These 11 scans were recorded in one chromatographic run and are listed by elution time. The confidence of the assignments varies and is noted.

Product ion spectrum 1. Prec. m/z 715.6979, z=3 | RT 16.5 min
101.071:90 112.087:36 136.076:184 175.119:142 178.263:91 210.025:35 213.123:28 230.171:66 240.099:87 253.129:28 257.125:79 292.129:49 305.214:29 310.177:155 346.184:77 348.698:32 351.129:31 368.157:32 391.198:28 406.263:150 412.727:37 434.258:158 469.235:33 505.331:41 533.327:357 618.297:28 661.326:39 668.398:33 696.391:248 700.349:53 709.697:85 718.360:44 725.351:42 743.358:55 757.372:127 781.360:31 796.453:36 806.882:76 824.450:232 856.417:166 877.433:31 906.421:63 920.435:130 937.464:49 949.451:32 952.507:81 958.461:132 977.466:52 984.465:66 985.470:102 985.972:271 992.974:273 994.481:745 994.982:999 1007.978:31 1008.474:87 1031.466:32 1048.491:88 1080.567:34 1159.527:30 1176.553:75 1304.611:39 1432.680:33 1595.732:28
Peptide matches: {"(tmtpro)-EVYQQQQYGSGGR(me)GNR": "85%"}
Chemical formula: C84[13C]7H142N28[15N]2O30 | Theoretical neutral mass: 2144.0684 Da | Source protein: Heterogeneous nuclear ribonucleoprotein A/B (Hnrnpab, Q99020) | Location: 238-253 | Stretches of unproven order: Y8-R13, G14-N15
Labelled peaks: Imm-Q (101.071); Imm-R-NH3 (112.087); Imm-Y (136.076); y1 (175.119); int. QQ (257.125); int. YQ (292.129); cleaved tag (305.214); y3 (346.184); int. VYQ (391.198); a1 (406.263); b1 (434.258); y9^2+ (469.235); a2 (505.331); b2 (533.327); y12^2+ (661.326); a3 (668.398); b3 (696.391); y7-NH3 (700.349); p-H2O^3+ (709.697); y13^2+ (725.351); y8-NH3 (757.372); a4 (796.453); y14^2+ (806.882); b4 (824.450); y15^2+ (856.417); y9-NH3 (920.435); y9 (937.464); b5 (952.507); b15-NH3^2+ (977.466); y10-NH3 (1048.491); b6 (1080.567); y11-NH3 (1176.553); y12-NH3 (1304.611); y13-NH3 (1432.680); y14-NH3 (1595.732)

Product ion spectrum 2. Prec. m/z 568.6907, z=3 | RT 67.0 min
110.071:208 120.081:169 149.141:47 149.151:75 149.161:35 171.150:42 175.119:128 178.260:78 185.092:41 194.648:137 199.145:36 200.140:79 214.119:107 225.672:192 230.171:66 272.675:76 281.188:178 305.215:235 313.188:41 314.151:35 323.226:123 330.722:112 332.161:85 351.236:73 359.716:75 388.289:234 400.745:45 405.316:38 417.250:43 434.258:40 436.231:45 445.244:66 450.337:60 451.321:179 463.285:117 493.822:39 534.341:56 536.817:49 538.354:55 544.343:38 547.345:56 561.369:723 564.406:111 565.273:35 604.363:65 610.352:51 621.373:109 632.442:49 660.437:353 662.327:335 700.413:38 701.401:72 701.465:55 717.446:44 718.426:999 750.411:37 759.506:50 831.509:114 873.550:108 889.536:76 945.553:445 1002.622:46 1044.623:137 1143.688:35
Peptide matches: {"K(tmtpro)QVVNIPSFIVR": "95%"}
Chemical formula: C73[13C]7H135N19[15N]2O19 | Theoretical neutral mass: 1703.0419 Da | Source protein: Small ribosomal subunit protein uS4 (Rps9, Q6ZWN5) | Location: 139-150 | Stretches of unproven order: K1-Q2, F9-V11
Labelled peaks: Imm-F (120.081); int. VV-CO (171.150); y1 (175.119); int. PS (185.092); int. VV (199.145); int. VN (214.119); b2-NH3^2+ (272.675); b2^2+ (281.188); cleaved tag (305.215); int. VVN (313.188); int. PSF-H2O (314.151); b3^2+ (330.722); int. PSF (332.161); y6^2+ (359.716); a1 (405.316); int. IPSF (445.244); b6^2+ (493.822); y4 (534.341); b2-NH3 (544.343); b2 (561.369); y5 (621.373); a3 (632.442); b3 (660.437); y6-H2O (700.413); y6-NH3 (701.401); y6 (718.426); b4 (759.506); y7 (831.509); b5 (873.550); y8 (945.553); y9 (1044.623); y10 (1143.688)

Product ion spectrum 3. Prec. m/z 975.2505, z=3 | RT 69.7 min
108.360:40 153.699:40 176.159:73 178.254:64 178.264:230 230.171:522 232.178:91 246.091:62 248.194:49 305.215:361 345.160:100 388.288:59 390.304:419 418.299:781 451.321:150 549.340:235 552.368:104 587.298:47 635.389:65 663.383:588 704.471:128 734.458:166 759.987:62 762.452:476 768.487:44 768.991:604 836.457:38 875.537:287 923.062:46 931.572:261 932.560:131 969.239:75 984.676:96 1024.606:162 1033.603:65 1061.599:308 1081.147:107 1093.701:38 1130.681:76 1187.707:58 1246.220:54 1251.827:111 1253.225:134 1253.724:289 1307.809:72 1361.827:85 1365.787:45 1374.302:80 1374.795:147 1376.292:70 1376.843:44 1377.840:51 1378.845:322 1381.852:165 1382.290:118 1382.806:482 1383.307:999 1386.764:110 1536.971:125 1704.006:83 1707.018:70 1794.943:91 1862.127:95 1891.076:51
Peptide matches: {"(tmtpro)-IMNVIGEPIDERGPIK(tmtpro)TK(tmtpro) selected as M+1": "99%"}
Chemical formula: C112[13C]21H227N27[15N]6O36S | Theoretical neutral mass: 2921.7194 Da | Source protein: ATP synthase F(1) complex catalytic subunit beta, mitochondrial (Atp5f1b, P56480) | Location: 144-161 | Stretches of unproven order: P8-D10, G13-I15
Labelled peaks: int. MN (246.091); cleaved tag (305.215); int. MNV (345.160); a1 (390.304); b1 (418.299); y1 (451.321); b2 (549.340); y2 (552.368); a3 (635.389); b3 (663.383); y7^2+ (704.471); a4 (734.458); y8-H2O^2+ (759.987); b4 (762.452); y8^2+ (768.991); b12^2+ (836.457); b5 (875.537); y11-NH3^2+ (923.062); y11^2+ (931.572); b6 (932.560); p-NH3^3+ (969.239); y3 (984.676); y13^2+ (1024.606); a7 (1033.603); b7 (1061.599); y14^2+ (1081.147); y15^2+ (1130.681); y16^2+ (1187.707); y6 (1251.827); y17^2+ (1253.225); b9-H2O (1253.724); b10 (1386.764); y8 (1536.971); y11 (1862.127)

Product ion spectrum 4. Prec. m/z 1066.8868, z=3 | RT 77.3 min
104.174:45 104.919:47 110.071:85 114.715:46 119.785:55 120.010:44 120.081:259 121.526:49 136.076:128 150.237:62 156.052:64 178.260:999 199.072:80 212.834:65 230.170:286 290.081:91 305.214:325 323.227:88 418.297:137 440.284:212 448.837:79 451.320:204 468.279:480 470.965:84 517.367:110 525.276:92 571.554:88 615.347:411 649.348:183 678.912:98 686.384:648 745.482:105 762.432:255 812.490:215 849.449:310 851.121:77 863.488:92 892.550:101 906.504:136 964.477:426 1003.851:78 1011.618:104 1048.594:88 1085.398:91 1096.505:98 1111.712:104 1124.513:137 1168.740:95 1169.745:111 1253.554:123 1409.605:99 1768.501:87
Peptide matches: {"(tmtpro)-YFAYDC(cam)ESSFPGISTGPMK(tmtpro)K(tmtpro) selected as M+1": "99%"}
Chemical formula: C127[13C]21H224N26[15N]6O41S2 | Theoretical neutral mass: 3196.6395 Da | Source protein: Laminin subunit beta-1 (Lamb1, P02469) | Location: 165-184 | Stretches of unproven order: S8-F10, P11-I13, S14-T15, P17-K19
Labelled peaks: Imm-F (120.081); Imm-Y (136.076); int. C(cam)E (290.081); cleaved tag (305.214); a1 (440.284); y1 (451.320); b1 (468.279); b2 (615.347); y7^2+ (678.912); b3 (686.384); y10^2+ (812.490); b4 (849.449); b5 (964.477); a6 (1096.505); y4 (1111.712); b6 (1124.513); y5 (1168.740); y5 isotope (1169.745); b7 (1253.554); b9-H2O (1409.605)

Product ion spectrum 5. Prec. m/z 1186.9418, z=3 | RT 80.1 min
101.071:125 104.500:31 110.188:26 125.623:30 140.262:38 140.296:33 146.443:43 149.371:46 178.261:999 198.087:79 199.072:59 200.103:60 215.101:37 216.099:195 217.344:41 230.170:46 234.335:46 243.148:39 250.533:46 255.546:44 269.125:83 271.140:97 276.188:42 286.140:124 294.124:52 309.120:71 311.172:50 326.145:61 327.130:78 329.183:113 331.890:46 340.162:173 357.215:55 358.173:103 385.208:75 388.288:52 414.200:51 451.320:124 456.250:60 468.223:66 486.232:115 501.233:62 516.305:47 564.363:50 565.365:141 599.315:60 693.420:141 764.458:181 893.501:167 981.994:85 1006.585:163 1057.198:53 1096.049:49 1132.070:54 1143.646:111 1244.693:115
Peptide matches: {"AAQSQLSQGDLVVAIDGVNTDTMTHLEAQNK(tmtpro)": "90%"}
Chemical formula: C143[13C]7H249N41[15N]2O54S | Theoretical neutral mass: 3557.7956 Da | Source protein: LIM domain-binding protein 3 (Ldb3, Q9JKS4) | Location: 38-68 | Stretches of unproven order: A1-Q3, S7-A14, I15-D16, G17-M23
Labelled peaks: Imm-Q (101.071); a3 (243.148); b3 (271.140); int. GDL (286.140); int. SQL-H2O (311.172); int. SQL (329.183); b4-H2O (340.162); b4 (358.173); int. GDLV (385.208); int. QGDL (414.200); y1 (451.320); b5-H2O (468.223); b5 (486.232); y2 (565.365); b6 (599.315); y3 (693.420); y4 (764.458); y5 (893.501); y15^2+ (981.994); y6 (1006.585); y17^2+ (1096.049); y7 (1143.646); y8 (1244.693)

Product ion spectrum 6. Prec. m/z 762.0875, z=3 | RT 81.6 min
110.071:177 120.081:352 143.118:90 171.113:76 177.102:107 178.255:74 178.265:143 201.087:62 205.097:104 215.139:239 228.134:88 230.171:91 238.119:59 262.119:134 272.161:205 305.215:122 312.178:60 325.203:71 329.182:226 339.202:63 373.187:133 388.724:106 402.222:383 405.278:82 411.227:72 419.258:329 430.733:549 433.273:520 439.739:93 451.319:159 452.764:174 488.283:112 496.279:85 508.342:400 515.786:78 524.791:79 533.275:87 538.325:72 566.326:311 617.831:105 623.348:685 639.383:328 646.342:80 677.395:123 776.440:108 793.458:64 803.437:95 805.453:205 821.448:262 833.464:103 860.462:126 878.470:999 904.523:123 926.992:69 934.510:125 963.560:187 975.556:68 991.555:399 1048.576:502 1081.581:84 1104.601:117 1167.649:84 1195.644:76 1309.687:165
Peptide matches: {"(tmtpro)-QPFQVAEVFTGHMGK(tmtpro)": "99%"}
Chemical formula: C92[13C]14H164N22[15N]4O27S | Theoretical neutral mass: 2283.2331 Da | Source protein: ATP synthase F(1) complex catalytic subunit beta, mitochondrial (Atp5f1b, P56480) | Location: 466-480 | Stretches of unproven order: P2-F3
Labelled peaks: Imm-H (110.071); Imm-F (120.081); cleaved tag (305.215); int. PFQ (373.187); y4^2+ (388.724); a1 (405.278); b1 (433.273); y1 (451.319); y2 (508.342); y3 (639.383); y9-H2O^2+ (646.342); b3 (677.395); y4 (776.440); b4 (805.453); y5 (833.464); b5 (904.523); y6 (934.510); b6 (975.556); y7 (1081.581); b7 (1104.601); y9 (1309.687)

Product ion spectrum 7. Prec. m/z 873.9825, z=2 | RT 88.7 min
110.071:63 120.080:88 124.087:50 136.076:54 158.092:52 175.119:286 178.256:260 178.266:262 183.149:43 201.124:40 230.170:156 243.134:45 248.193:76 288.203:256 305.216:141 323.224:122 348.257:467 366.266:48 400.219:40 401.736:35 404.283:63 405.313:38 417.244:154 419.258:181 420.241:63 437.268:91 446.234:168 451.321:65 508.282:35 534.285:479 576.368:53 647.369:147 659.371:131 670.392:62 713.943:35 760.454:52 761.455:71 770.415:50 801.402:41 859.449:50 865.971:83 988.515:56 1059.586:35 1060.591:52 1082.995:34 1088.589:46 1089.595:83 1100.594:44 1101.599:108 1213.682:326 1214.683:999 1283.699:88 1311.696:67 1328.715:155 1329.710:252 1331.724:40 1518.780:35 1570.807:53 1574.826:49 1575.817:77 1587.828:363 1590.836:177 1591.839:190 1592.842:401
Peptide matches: {"(tmtpro)-NN(deam)LLQAELEELR": "99%"}
Chemical formula: C69[13C]7H128N18[15N]2O26 | Theoretical neutral mass: 1745.9484 Da | Stretches of unproven order: A6-E7, L8-E9
Labelled peaks: y1-NH3 (158.092); y1 (175.119); y2 (288.203); cleaved tag (305.216); y3-NH3 (400.219); y3 (417.244); b1 (419.258); b2 (534.285); b3 (647.369); y5 (659.371); b4 (760.454); y7 (859.449); a7 (1060.591); b7 (1088.589); y9 (1100.594); y10 (1213.682); y11 (1328.715); y11 isotope (1329.710)

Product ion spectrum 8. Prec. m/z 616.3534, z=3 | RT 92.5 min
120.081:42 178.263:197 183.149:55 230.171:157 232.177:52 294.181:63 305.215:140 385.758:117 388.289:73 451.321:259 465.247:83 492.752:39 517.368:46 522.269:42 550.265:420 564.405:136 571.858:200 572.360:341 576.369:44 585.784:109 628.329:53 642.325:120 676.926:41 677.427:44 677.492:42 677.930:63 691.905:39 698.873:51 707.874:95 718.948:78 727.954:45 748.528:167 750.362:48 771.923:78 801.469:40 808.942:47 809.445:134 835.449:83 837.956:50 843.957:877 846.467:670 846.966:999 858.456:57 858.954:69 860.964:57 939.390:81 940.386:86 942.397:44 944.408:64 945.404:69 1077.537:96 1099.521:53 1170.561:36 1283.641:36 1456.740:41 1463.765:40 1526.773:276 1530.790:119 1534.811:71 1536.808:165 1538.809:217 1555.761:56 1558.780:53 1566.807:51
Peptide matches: {"(tmtpro)-C(cam)GPMVLDALIK(tmtpro) with a sodium ion in place of a proton (+21.982 Da); the site is not settled": "40%"}
Labelled peaks: cleaved tag (305.215); y1 (451.321); b1 (465.247); b2 (522.269); y2 (564.405); y3 (677.492); y10^2+ (691.905); y4 (748.528); b4 (750.362); b7 (1099.521); b8 (1170.561); b9 (1283.641)

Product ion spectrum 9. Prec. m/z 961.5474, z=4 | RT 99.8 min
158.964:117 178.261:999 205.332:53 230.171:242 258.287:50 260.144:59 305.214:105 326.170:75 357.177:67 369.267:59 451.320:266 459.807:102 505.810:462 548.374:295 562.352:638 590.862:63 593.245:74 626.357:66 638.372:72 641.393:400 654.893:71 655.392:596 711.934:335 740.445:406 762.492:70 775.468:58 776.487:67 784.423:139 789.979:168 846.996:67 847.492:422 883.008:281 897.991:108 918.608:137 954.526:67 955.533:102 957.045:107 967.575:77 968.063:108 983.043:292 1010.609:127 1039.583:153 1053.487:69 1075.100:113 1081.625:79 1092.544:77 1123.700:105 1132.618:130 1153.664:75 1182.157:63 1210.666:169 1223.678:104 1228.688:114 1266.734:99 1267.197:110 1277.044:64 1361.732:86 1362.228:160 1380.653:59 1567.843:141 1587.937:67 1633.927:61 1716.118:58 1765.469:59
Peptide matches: {"(tmtpro)-K(tmtpro)GSELWLGVDALGLNIYEQNDRLTPK(tmtpro) selected as M+1": "99%"}
Chemical formula: C155[13C]21H284N38[15N]6O50 | Theoretical neutral mass: 3841.1560 Da | Source protein: Moesin (Msn, P26041) | Location: 212-237 | Stretches of unproven order: G2-E4, Y17-E18, Q19-D21, R22-T24
Labelled peaks: cleaved tag (305.214); int. DALG (357.177); b1^2+ (369.267); y1 (451.320); y5^2+ (459.807); b4^2+ (505.810); y2 (548.374); b5^2+ (562.352); y8^2+ (638.372); b6^2+ (655.392); b7^2+ (711.934); b8^2+ (740.445); y10^2+ (784.423); b9^2+ (789.979); b10^2+ (847.492); b11^2+ (883.008); y12^2+ (897.991); y5 (918.608); y13^2+ (954.526); p-NH3^4+ (957.045); b13^2+ (968.063); y14^2+ (983.043); b4 (1010.609); y15^2+ (1039.583); y16^2+ (1075.100); b15^2+ (1081.625); b5 (1123.700); y17^2+ (1132.618); y18^2+ (1182.157); y19^2+ (1210.666); y20^2+ (1267.197); y10 (1567.843)

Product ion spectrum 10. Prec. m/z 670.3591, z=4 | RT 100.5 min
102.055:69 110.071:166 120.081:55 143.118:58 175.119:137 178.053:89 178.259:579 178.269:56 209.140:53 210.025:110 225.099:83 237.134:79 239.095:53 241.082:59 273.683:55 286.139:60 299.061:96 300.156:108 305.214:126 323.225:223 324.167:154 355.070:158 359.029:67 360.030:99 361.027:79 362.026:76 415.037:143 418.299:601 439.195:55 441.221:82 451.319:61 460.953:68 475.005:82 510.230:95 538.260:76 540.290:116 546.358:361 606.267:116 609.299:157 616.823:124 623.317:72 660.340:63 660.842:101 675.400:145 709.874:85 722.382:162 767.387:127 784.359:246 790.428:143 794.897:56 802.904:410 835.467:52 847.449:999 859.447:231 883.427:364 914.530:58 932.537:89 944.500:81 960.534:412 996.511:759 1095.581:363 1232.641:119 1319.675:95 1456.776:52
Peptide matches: {"(tmtpro)-LQEDGLLADVSHVIVDEVHER selected as M+1": "99%"}
Chemical formula: C110[13C]7H190N30[15N]2O39 | Theoretical neutral mass: 2676.4043 Da | Source protein: ATP-dependent RNA helicase DHX29 (Dhx29, Q6PGC1) | Location: 686-706 | Stretches of unproven order: D16-E17, H19-E20
Labelled peaks: Imm-E (102.055); Imm-H (110.071); y1 (175.119); int. HV-CO (209.140); int. SH (225.099); int. HV (237.134); int. DGL (286.139); int. LAD (300.156); cleaved tag (305.214); int. VSH (324.167); b1 (418.299); int. DVSH (439.195); y3 (441.221); y4 (540.290); b2 (546.358); y10^2+ (616.823); y11^2+ (660.340); y11^2+ isotope (660.842); b3 (675.400); y12^2+ (709.874); y13^2+ (767.387); y6 (784.359); b4 (790.428); y14^2+ (802.904); b5 (847.449); y15^2+ (859.447); y7 (883.427); a6 (932.537); y17^2+ (944.500); b6 (960.534); y8 (996.511); y9 (1095.581); y10 (1232.641); y11 (1319.675)

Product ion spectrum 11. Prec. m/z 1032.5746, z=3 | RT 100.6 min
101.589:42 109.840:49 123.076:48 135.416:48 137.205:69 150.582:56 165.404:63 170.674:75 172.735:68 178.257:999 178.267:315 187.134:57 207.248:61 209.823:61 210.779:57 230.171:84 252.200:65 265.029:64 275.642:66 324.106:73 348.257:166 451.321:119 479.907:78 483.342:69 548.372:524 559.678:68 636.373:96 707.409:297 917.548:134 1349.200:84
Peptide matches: {"(tmtpro)-M(ox)LAAPINPSDINMIQGNYGLLPK(tmtpro) selected as M+1": "60%"}
Labelled peaks: y1 (451.321); y2 (548.372); b3 (636.373); b4 (707.409); b6 (917.548)

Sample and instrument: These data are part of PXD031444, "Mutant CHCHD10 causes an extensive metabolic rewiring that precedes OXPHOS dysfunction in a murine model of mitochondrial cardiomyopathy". The sample comes from Mus musculus. Recorded for this sample: material: heart. Protease: trypsin. Acquisition: HCD on Orbitrap Fusion Lumos.